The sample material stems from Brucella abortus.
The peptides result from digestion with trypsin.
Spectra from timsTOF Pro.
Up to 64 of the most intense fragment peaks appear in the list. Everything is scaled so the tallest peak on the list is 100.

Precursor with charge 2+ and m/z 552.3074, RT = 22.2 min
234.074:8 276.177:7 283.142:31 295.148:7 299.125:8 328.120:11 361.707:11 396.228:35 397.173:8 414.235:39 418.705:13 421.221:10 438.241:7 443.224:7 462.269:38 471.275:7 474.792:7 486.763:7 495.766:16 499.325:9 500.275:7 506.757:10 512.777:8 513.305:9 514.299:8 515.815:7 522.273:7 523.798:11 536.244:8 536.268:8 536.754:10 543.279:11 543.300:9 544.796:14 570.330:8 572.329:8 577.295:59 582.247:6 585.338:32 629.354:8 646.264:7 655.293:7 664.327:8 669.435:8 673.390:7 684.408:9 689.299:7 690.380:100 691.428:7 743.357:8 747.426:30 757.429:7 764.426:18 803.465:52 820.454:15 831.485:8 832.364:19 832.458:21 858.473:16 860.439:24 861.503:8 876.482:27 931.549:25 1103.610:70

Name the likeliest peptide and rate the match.
GDKIIDLSSR
Chance of being right: 99%
Close rivals: none close

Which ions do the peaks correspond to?
b3-H2O = 283.142 | b4-H2O = 396.228 | b4 = 414.235 | y4 = 462.269 | y9^2+ = 523.798 | p-H2O^2+ = 543.300 | y5 = 577.295 | y6 = 690.380 | y7 = 803.465 | y8 = 931.549 | p = 1103.610

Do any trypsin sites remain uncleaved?
1, on the C-terminal side of K3.

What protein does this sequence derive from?
Hypothetical lipoprotein (BruAb1_1361, Q57CE2), residues 67 to 76.